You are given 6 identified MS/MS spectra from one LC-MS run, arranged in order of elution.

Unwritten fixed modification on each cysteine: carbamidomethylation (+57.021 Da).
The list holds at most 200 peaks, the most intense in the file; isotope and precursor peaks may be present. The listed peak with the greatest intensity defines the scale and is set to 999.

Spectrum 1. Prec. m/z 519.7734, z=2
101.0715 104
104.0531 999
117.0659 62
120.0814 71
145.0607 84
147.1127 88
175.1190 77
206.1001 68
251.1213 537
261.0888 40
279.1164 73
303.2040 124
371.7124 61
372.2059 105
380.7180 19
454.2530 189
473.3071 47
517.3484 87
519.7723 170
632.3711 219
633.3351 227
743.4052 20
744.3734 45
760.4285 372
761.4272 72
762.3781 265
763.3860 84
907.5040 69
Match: MFQDTLKR (0.99)
Elemental formula: C45H75N13O13S; Cleavages seen: 5 of 7; Source protein: Protein GrpE (grpE, Q88DU1); Protein positions: 107-114; Protein's organism: Pseudomonas putida; Observed mass: 1037.532 Da
Ion assignments: imm(Q) = 101.0715; imm(M) = 104.0531; imm(F) = 120.0814; y1 = 175.1190; a2 = 251.1213; b2 = 279.1164; y6-H2O++ = 371.7124; y6-NH3++ = 372.2059; y6++ = 380.7180; y7++ = 454.2530; y4 = 517.3484; parent++ = 519.7723; y5 = 632.3711; y6-NH3 = 743.4052; y6 = 760.4285; y6 13C = 761.4272; y7 = 907.5040

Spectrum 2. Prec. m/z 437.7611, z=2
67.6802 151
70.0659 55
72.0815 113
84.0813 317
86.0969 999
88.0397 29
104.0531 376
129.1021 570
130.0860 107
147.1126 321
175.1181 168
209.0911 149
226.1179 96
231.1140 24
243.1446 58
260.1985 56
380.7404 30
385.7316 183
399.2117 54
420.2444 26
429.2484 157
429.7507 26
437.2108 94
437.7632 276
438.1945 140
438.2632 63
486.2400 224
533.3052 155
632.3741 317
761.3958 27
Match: NKVSWLK (0.99)
Elemental formula: C41H67N11O10; Cleavages seen: 6 of 6; Source protein: D-2-hydroxyglutarate dehydrogenase (ydiJ, Q88EH0); Protein positions: 629-635; Protein's organism: Pseudomonas putida; Observed mass: 873.508 Da
Ion assignments: imm(V) = 72.0815; imm(K-NH3) = 84.0813; imm(L/I) = 86.0969; y1-H2O = 129.1021; y1-NH3 = 130.0860; y1 = 147.1126; b2-NH3 = 226.1179; b2 = 243.1446; y2 = 260.1985; y6++ = 380.7404; b4 = 429.2484; parent++ = 437.7632; parent++ 13C = 438.2632; y4 = 533.3052; y5 = 632.3741

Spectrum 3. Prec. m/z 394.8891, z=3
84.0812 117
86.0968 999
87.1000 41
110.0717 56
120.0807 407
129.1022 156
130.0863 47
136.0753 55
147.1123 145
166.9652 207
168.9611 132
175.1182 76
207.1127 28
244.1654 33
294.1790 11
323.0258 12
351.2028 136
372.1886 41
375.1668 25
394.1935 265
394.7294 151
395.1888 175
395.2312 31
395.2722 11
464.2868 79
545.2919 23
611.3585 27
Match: GKADISFLGFK (0.99)
Elemental formula: C56H87N13O15; Cleavages seen: 6 of 10; Source protein: KAP NTPase domain-containing protein (PP_1936, Q88LJ5); Protein positions: 268-278; Protein's organism: Pseudomonas putida; Observed mass: 1181.645 Da
Ion assignments: imm(K-NH3) = 84.0812; imm(L/I) = 86.0968; imm(L/I) 13C = 87.1000; b3-H2O++ = 120.0807; y1-H2O = 129.1022; y1-NH3 = 130.0863; y1 = 147.1123; y2 = 294.1790; y3 = 351.2028; b4 = 372.1886; y4 = 464.2868; y5 = 611.3585

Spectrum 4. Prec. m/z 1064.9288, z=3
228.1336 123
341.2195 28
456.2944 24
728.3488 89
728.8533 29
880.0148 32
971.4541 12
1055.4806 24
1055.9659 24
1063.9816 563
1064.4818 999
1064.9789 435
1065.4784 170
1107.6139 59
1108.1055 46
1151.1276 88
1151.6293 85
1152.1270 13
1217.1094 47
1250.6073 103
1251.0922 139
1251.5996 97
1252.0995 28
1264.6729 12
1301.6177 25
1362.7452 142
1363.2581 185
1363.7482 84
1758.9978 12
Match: VQLQPVNISPVSGDPQLNLDNPIGKIPALR (0.90)
Elemental formula: C142H238N40O43; Cleavages seen: 8 of 29; Source protein: Glutathione S-transferase family protein (PP_0335, Q88QZ9); Protein positions: 31-60; Protein's organism: Pseudomonas putida; Observed mass: 3191.765 Da
Ion assignments: b2 = 228.1336; b3 = 341.2195; y4 = 456.2944; y16++ = 880.0148; y21++ = 1107.6139; y22++ = 1151.1276; y22++ 13C = 1151.6293; y22++ 13C2 = 1152.1270; y24++ = 1264.6729; y26++ = 1362.7452; y26++ 13C = 1363.2581; y26++ 13C2 = 1363.7482; y16 = 1758.9978

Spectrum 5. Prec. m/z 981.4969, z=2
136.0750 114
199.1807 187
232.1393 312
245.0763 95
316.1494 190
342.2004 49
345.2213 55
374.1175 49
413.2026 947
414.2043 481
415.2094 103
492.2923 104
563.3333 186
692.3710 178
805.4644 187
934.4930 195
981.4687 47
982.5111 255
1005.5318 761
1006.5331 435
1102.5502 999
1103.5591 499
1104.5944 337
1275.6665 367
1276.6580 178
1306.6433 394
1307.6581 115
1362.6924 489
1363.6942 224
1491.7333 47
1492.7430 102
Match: LLDEESGNVAELEAFIGR (0.99)
Elemental formula: C85H136N22O31; Cleavages seen: 13 of 17; Source protein: Endoribonuclease G (RNAse G) (rng, Q88PB3); Protein positions: 448-465; Protein's organism: Pseudomonas putida; Observed mass: 1960.979 Da
Ion assignments: a2 = 199.1807; y2 = 232.1393; internal-DE = 245.0763; b3 = 342.2004; y3 = 345.2213; internal-DEE = 374.1175; y4 = 492.2923; y5 = 563.3333; y6 = 692.3710; y7 = 805.4644; y8 = 934.4930; y9 = 1005.5318; y9 13C = 1006.5331; y10 = 1104.5944; y12 = 1275.6665; y13 = 1362.6924; y13 13C = 1363.6942; y14 = 1491.7333

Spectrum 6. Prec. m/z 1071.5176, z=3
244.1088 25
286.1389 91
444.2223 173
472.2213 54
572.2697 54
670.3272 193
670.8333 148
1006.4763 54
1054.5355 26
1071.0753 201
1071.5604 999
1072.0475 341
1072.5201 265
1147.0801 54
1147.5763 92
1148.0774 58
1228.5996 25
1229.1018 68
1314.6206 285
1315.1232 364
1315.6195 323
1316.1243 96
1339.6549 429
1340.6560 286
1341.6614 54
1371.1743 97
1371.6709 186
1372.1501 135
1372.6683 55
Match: VEGWLGDYWQQAQAAGIPVHAEFEAFHR (0.90)
Elemental formula: C149H206N40O41; Cleavages seen: 8 of 27; Source protein: N-acetylmuramate/N-acetylglucosamine kinase (amgK, Q88QT3); Protein positions: 246-273; Protein's organism: Pseudomonas putida; Observed mass: 3211.531 Da
Ion assignments: internal-GW = 244.1088; b3 = 286.1389; a4 = 444.2223; b4 = 472.2213; y9++ = 572.2697; y11++ = 670.3272; y11++ 13C = 670.8333; y8 = 1006.4763; y20++ = 1147.0801; y20++ 13C = 1147.5763; y20++ 13C2 = 1148.0774; y21++ = 1228.5996; y21++ 13C = 1229.1018; y23++ = 1314.6206; y23++ 13C = 1315.1232; y23++ 13C2 = 1315.6195; y23++ 13C3 = 1316.1243; y11 = 1339.6549; y11 13C = 1340.6560; y11 13C2 = 1341.6614; y24++ = 1371.1743; y24++ 13C = 1371.6709

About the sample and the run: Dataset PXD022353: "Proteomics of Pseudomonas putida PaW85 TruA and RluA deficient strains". Origin (species): Pseudomonas putida KT2440. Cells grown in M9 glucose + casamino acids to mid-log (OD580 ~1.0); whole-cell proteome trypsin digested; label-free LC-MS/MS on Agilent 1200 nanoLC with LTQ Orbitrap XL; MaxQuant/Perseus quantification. Experimental condition: strain: PaW85 (KT2440 isogenic); material: whole cells; genotype: rluA deletion; medium: M9 glucose + casamino acids; time: mid-log phase. The proteins had been digested by trypsin. Instrument of acquisition: LTQ Orbitrap XL.